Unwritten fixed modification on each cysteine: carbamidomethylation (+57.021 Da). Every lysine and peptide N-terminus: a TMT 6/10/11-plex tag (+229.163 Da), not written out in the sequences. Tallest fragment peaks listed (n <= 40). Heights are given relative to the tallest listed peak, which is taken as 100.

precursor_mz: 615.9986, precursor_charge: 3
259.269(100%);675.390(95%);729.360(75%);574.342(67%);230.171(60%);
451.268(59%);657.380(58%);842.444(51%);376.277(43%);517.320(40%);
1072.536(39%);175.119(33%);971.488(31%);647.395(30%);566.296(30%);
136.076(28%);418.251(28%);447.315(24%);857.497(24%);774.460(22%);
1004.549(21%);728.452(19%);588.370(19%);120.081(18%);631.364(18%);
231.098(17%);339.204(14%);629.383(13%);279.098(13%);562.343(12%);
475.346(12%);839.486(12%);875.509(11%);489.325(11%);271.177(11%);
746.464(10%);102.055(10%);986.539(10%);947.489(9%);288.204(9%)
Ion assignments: 102.055 (E immonium), 136.076 (Y immonium), 175.119 (y1+), 230.171 (intact tag), 231.098 (int. TE), 271.177 (y2-NH3+), 279.098 (int. YD), 288.204 (y2+), 418.251 (b2+), 451.268 (y3+), 489.325 (a3+), 517.320 (b3+), 566.296 (y4+), 574.342 (b4+), 647.395 (a5+), 657.380 (b5-H2O+), 675.390 (b5+), 729.360 (y5+), 746.464 (a6+), 774.460 (b6+), 842.444 (y6+), 857.497 (b7-H2O+), 875.509 (b7+), 971.488 (y7+), 986.539 (b8-H2O+), 1004.549 (b8+), 1072.536 (y8+)
Possible peptides:
- STVGTVTEIYDYLR, 99%
Mods: only the fixed ones | Formula: C80[13C]4H133N18[15N]O27 | Theoretical neutral mass: 1844.9723 Da | Error: +0.9 ppm | Intensity explained: 74% | From protein: UvrABC system protein A (uvrA, O34863) | Species: Bacillus subtilis

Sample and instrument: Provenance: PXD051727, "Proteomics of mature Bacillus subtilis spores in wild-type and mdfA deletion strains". The biological source of the sample is Bacillus subtilis PY79. The sample: strain: PY79; material: mature spores; extract: high pH reversed-phase peptide fraction; fraction: 3. The proteins had been digested by trypsin. Data were collected on Orbitrap Fusion.